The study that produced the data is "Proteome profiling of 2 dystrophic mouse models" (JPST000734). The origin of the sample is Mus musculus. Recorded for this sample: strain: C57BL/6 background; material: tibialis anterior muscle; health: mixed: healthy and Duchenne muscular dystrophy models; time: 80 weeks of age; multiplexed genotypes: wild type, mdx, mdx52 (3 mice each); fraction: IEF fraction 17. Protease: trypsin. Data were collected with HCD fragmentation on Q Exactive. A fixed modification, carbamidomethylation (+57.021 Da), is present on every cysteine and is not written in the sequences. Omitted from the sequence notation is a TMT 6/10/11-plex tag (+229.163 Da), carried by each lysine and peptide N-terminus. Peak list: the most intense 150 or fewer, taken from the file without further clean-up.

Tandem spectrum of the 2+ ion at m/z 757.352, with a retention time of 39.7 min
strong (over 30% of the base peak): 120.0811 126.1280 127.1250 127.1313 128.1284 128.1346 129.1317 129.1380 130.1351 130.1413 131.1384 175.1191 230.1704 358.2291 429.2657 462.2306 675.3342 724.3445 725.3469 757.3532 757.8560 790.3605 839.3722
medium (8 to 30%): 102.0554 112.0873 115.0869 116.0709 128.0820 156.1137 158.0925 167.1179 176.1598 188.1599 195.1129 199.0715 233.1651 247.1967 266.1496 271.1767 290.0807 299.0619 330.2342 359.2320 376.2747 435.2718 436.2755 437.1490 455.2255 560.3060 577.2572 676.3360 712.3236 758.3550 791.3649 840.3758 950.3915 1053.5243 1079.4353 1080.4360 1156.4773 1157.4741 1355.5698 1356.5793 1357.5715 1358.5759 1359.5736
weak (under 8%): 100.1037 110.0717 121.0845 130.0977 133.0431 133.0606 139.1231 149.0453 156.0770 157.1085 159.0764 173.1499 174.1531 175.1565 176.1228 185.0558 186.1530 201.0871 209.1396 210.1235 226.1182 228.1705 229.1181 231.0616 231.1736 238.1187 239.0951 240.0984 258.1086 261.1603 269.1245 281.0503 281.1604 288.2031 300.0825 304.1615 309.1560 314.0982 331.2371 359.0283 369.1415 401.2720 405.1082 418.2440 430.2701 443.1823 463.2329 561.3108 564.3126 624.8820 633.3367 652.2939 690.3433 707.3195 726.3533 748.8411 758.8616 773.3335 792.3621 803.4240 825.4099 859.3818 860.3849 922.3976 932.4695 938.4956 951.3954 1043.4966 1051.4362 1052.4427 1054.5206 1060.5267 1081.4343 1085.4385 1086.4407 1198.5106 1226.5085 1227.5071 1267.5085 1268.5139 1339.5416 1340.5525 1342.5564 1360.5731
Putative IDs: {"QAMDDCEFLR": "very strong"}
Theoretical neutral mass: 1512.6904 Da | Matched intensity: 76% | Cleavages seen: 9 of 9 | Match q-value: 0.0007 | Protein match: Huntingtin-interacting protein 1 (Hip1, Q8VD75) | Residues: 425-434 | Neutral mass: 1512.689 Da
Peaks accounted for: 102.0554 immonium E, 112.0873 immonium R-NH3, 120.0811 immonium F, 121.0845 immonium F isotope, 126.1280 tag reporter, 127.1250 tag reporter, 127.1313 tag reporter, 128.1284 tag reporter, 128.1346 tag reporter, 129.1317 tag reporter, 129.1380 tag reporter, 130.1351 tag reporter, 130.1413 tag reporter, 131.1384 tag reporter, 133.0431 immonium C(cam), 157.1085 y1-H2O, 158.0925 y1-NH3, 175.1191 y1, 176.1228 y1 isotope, 230.1704 intact tag, 231.0616 int. DD, 231.1736 intact tag isotope, 233.1651 int. FL-CO, 261.1603 int. FL, 271.1767 y2-NH3, 288.2031 y2, 290.0807 int. CE, 330.2342 a1, 331.2371 a1 isotope, 358.2291 b1, 359.2320 b1 isotope, 401.2720 a2, 405.1082 int. DCE, 418.2440 y3-NH3, 429.2657 b2, 430.2701 b2 isotope, 435.2718 y3, 436.2755 y3 isotope, 437.1490 int. CEF, 560.3060 b3, 561.3108 b3 isotope, 564.3126 y4, 675.3342 b4, 676.3360 b4 isotope, 707.3195 y5-NH3, 724.3445 y5, 725.3469 y5 isotope, 726.3533 y5 2nd isotope, 748.8411 precursor-NH3++, 757.3532 precursor++, 757.8560 precursor++ isotope, 758.3550 precursor++ 2nd isotope, 758.8616 precursor++ 3rd isotope, 773.3335 b5-NH3, 790.3605 b5, 791.3649 b5 isotope, 792.3621 b5 2nd isotope, 839.3722 y6, 840.3758 y6 isotope, 922.3976 a6, 950.3915 b6, 951.3954 b6 isotope, 1051.4362 a7, 1052.4427 a7 isotope, 1079.4353 b7, 1080.4360 b7 isotope, 1081.4343 b7 2nd isotope, 1085.4385 y8, 1086.4407 y8 isotope, 1156.4773 y9, 1157.4741 y9 isotope, 1198.5106 a8, 1226.5085 b8, 1227.5071 b8 isotope